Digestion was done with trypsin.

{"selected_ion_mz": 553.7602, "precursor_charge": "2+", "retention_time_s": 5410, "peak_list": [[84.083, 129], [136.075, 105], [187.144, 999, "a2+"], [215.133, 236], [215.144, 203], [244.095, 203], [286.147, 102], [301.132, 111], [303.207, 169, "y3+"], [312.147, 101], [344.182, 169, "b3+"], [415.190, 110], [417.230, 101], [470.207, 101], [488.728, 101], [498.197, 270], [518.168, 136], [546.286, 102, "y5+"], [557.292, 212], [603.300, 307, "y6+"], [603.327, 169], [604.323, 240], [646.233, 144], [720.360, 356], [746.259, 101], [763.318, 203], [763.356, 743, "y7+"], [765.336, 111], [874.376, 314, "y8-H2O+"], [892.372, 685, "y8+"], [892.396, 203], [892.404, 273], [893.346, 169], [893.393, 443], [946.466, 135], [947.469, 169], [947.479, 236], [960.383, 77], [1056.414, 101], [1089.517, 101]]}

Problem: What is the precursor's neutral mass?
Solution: Using (m/z − 1.00728) × 2, the mass is 1105.506 Da.

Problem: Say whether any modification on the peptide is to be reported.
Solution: Yes, specifically carbamidomethylation on C4.

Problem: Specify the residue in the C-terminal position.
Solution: Residue: lysine (K).

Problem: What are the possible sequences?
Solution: TLEC(cam)GENGVK
Estimated probability: 99%

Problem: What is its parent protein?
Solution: Succinyl-diaminopimelate desuccinylase (dapE, O25002, Helicobacter pylori), residues 36 to 45.

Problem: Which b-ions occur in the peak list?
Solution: b3.